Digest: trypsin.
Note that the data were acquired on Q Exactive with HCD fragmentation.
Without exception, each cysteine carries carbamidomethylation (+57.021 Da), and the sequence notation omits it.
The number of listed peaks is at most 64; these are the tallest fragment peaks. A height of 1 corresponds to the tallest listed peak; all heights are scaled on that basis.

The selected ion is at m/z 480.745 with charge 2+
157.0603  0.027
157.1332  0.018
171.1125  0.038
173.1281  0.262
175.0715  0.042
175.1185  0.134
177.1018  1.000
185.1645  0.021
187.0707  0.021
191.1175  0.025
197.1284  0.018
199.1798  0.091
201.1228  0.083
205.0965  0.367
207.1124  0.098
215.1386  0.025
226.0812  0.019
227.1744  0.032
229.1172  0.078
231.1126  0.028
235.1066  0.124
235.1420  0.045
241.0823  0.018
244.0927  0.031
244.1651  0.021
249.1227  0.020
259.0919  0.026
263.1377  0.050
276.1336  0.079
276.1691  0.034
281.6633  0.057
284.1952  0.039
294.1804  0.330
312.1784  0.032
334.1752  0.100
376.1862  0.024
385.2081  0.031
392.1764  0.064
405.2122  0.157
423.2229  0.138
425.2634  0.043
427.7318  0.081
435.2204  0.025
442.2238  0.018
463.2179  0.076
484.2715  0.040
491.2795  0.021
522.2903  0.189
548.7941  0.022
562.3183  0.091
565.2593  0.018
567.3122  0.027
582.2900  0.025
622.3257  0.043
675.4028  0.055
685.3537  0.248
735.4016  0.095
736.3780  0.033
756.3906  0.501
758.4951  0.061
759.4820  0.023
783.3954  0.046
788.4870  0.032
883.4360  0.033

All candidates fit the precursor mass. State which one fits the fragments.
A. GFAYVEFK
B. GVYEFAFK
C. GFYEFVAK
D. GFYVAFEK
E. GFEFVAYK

Answer: A
In terms of matched b and y ions, the counts are 7 for A, 1 for B, 2 for C, 3 for D and 2 for E.

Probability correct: 99%
Peaks accounted for: a2 at 177.10; internal VE-28 at 201.12; b2 at 205.10; internal AY-28 at 207.11; internal VE at 229.12; internal AY at 235.11; internal YV-28 at 235.14; internal YV at 263.14; b3 at 276.13; y2-18 at 276.17; y2 at 294.18; y5-18^2+ at 334.18; internal VEF at 376.19; y3-18 at 405.21; y3 at 423.22; internal AYVE at 463.22; y4 at 522.29; y5 at 685.35; y6 at 756.39